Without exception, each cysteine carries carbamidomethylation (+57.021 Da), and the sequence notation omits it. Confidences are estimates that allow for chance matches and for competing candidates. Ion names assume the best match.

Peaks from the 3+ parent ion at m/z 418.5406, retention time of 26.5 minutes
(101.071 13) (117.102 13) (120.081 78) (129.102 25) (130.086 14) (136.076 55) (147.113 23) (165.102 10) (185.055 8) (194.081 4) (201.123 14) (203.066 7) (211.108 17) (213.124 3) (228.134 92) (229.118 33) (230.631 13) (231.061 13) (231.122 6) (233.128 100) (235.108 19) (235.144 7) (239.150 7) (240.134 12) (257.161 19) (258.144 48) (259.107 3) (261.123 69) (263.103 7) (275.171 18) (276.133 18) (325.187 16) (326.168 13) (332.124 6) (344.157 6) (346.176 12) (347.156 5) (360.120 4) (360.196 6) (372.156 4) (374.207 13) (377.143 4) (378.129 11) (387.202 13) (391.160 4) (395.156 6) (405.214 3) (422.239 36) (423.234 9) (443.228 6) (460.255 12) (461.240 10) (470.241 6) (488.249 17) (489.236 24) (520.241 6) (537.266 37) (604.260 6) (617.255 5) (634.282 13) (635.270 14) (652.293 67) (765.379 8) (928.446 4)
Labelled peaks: 233.13 -> int. PY-CO | 120.08 -> F immonium | 261.12 -> int. PY | 652.29 -> y5 | 136.08 -> Y immonium | 258.14 -> y2-NH3 | 537.27 -> y4 | 422.24 -> y3 | 229.12 -> b2 | 129.10 -> y1-H2O | 489.24 -> b4 | 147.11 -> y1 | 235.11 -> int. DF-CO | 257.16 -> y2-H2O | 275.17 -> y2 | 276.13 -> int. FQ | 211.11 -> b2-H2O | 130.09 -> y1-NH3 | 635.27 -> y5-NH3 | 201.12 -> a2 | 374.21 -> int. PYL | 101.07 -> Q immonium | 634.28 -> y5-H2O | 231.06 -> int. DD | 326.17 -> b3 | 378.13 -> int. DDF | 461.24 -> a4 | 765.38 -> y6 | 203.07 -> int. DD-CO | 263.10 -> int. DF | 604.26 -> int. PYLDD | 520.24 -> y4-NH3 | 928.45 -> y7 | 391.16 -> int. DFQ | 405.21 -> y3-NH3
Shortlist:
1. VQ[Deamidated]PYLDDFQK (prob. 60%)
2. VQPYLDDFQK as its M+1 isotope (prob. 40%)
The 1 Da shift has two readings: isotope or deamidation.
Protein's organism: Homo sapiens

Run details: Taxon: Homo sapiens. Sample details: material: high density lipoprotein (HDL) particles; clinical group: chronic heart failure, NYHA class IIIb; fraction: SCX salt step 10 mM; method: 2D SCX/RP LC-MS/MS, Q Exactive. Digestion of the proteins employed trypsin. Dissociation method: HCD.